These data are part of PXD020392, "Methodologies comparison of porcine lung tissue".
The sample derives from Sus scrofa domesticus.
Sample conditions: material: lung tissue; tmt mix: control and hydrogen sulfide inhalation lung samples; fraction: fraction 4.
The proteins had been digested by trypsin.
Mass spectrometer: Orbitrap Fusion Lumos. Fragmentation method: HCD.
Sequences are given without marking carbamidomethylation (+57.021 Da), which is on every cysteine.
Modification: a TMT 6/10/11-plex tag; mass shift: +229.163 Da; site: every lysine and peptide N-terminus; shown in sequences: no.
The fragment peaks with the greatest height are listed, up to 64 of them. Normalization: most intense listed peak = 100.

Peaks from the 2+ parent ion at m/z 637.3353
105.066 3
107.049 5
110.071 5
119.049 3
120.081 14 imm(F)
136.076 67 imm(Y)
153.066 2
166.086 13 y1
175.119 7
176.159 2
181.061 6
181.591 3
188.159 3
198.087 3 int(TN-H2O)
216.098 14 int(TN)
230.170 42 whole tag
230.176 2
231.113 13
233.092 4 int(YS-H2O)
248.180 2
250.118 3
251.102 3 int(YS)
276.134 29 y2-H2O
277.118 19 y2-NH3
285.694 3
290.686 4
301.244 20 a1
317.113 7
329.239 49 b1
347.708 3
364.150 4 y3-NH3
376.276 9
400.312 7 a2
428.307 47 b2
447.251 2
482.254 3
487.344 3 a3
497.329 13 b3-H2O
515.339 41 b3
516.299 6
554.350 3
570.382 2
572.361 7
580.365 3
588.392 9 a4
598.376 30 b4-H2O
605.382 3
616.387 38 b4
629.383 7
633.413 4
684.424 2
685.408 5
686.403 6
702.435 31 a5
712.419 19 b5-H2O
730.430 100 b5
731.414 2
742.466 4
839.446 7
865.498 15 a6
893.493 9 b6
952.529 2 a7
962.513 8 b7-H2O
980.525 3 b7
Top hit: VVSTNYSQF
Chance of being right: 99%
Modifications: only the fixed ones
Calculated monoisotopic mass: 1272.6553 Da
Matched intensity: 81%
Cleavages seen: 8 of 8
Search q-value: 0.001
Termini: one end was not made by the enzyme
Order not shown by the fragments: none